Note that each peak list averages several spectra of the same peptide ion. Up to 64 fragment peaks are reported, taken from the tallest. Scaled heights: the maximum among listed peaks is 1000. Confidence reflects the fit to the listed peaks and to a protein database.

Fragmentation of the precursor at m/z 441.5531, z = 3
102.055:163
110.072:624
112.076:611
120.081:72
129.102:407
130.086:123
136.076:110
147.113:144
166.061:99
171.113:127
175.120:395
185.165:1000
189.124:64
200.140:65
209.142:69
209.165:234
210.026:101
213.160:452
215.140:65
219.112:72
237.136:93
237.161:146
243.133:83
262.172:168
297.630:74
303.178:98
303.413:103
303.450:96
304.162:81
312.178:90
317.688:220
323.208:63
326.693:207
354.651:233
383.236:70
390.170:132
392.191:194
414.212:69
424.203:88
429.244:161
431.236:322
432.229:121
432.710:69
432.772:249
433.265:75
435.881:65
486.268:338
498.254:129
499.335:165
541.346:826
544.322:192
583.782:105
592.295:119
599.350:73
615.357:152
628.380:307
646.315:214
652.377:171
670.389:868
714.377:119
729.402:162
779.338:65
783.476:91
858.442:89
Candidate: (+42.01)-PTSHENALQQR (confident, 99%)
Mods: acetylation on the N-terminus; Bond coverage: 9 of 10; Organism: Escherichia coli; Stretches of unproven order: T2-S3
Ion assignments: 110.072 -> imm(H), 112.076 -> a1, 175.120 -> y1, 431.236 -> y3, 354.651 -> b6++, 544.322 -> y4, 102.055 -> imm(E), 729.402 -> y6, 615.357 -> y5, 390.170 -> b7++, 498.254 -> y8++, 592.295 -> y10++, 583.782 -> y10-NH3++, 303.178 -> y2, 858.442 -> y7, 297.630 -> b5++, 414.212 -> y3-NH3, 435.881 -> precursor-NH3+++, 779.338 -> b7

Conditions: This one is from Escherichia coli. Fragmentation by HCD.